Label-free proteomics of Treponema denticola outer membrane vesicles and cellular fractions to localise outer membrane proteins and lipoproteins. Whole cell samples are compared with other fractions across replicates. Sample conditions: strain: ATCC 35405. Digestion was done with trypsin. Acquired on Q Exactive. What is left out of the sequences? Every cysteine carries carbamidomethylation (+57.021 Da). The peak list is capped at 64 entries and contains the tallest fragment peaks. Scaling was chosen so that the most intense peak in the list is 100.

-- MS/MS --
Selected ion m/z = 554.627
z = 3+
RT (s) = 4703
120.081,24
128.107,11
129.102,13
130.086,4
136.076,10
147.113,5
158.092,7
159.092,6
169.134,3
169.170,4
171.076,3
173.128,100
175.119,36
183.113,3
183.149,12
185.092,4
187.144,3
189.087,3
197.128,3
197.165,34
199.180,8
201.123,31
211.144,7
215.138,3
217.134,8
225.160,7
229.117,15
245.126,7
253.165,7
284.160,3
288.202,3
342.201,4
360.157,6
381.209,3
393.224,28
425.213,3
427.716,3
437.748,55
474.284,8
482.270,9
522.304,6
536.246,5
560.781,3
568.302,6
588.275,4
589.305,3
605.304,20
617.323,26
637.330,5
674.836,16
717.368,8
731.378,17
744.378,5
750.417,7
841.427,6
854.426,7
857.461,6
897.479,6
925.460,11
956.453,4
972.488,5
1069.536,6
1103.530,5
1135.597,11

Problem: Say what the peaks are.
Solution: [(120.08, "imm. F"), (158.09, "y1-NH3"), (173.13, "a2"), (175.12, "y1"), (183.11, "b2-H2O"), (201.12, "b2"), (229.12, "int. ID"), (342.20, "int. IID"), (360.16, "int. DLM"), (381.21, "y6^2+"), (393.22, "y3"), (437.75, "y7^2+"), (482.27, "int. DLRP"), (560.78, "y9^2+"), (588.28, "y5-NH3"), (605.30, "y5"), (617.32, "y10^2+"), (674.84, "y11^2+"), (731.38, "y12^2+"), (744.38, "b13^2+"), (857.46, "y7-NH3"), (972.49, "y8-NH3"), (1103.53, "y9-NH3")]

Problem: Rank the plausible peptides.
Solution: SIIDLMDLRPDFAR (confident)

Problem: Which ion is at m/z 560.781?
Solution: Peak at m/z 560.781, assigned y9^2+: the last 9 residues (MDLRPDFAR), charge 2+.

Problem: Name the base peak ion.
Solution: The annotation at m/z 173.128 is a2, which stands for the first 2 residues (SI), charge 1+, minus CO.

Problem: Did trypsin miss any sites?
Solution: None.